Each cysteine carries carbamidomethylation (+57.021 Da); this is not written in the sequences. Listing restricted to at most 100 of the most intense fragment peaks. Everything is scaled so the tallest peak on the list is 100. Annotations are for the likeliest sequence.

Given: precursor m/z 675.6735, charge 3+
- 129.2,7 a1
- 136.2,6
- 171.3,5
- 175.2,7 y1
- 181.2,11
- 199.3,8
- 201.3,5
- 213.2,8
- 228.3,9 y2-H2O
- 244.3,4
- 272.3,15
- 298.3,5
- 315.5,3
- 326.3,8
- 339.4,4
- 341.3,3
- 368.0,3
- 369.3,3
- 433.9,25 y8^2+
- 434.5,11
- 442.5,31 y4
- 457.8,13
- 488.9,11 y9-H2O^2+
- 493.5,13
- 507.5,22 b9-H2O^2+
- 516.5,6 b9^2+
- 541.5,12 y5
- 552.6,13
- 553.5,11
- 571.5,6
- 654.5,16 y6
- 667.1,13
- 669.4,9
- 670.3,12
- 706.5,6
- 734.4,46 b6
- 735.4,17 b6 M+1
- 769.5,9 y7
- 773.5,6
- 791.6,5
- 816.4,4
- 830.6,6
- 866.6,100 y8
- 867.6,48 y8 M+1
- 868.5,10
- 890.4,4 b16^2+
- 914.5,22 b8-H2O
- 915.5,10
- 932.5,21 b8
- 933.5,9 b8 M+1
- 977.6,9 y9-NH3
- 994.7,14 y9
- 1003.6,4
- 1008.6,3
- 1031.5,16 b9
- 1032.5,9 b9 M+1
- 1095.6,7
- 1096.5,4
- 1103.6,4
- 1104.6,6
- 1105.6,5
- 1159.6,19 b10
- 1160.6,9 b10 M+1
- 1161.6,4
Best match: RM[Oxidation]DDEAPTVQPDLVPVAR (99%)
Modifications: oxidation on M2 | Share of listed intensity explained: 64% | Cleavages seen: 10 of 17 | Observed mass: 2023.999 Da

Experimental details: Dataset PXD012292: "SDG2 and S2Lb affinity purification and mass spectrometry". The biological source of the sample is Arabidopsis thaliana. The sample: material: seedlings; time: 10 days old. Digestion: trypsin. Acquired on Orbitrap Fusion. Expect fragment mass errors of up to 0.5 m/z.